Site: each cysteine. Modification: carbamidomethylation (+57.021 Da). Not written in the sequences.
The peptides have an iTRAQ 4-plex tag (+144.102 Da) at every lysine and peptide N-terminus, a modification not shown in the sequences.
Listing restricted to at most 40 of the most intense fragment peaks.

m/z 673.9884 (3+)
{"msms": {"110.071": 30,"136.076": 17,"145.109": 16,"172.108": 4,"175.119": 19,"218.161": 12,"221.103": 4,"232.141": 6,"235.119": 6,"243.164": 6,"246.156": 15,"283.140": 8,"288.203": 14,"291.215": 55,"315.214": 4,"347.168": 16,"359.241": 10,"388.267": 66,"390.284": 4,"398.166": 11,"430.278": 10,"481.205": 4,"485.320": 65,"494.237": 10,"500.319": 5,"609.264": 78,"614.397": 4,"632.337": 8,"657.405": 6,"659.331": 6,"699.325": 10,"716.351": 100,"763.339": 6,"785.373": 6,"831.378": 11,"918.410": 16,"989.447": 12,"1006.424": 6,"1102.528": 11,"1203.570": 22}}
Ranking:
1. SDFDPGQDTYQHPPK	90%
Chemical formula: C84[13C]6H130N22[15N]2O29; Theoretical neutral mass: 2018.9578 Da; Precursor mass error: -7.1 ppm; Residues whose order the peaks leave open: P5-G6, Q7-D8, T9-H12
Peak identities: 110.071 immonium H, 136.076 immonium Y, 145.109 whole tag, 232.141 b1, 235.119 int HP, 243.164 y3(2+), 283.140 int PGQ, 291.215 y1, 347.168 b2, 388.267 y2, 398.166 int DPGQ, 485.320 y3, 494.237 b3, 609.264 b4, 763.339 b6, 1006.424 b8

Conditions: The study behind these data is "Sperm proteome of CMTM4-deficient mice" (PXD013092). Sampled organism(s): Mus musculus. Sample details: material: sperm; itraq mix: Cmtm4 knockout and wild type. Proteolysis: trypsin. Instrument used: Q Exactive.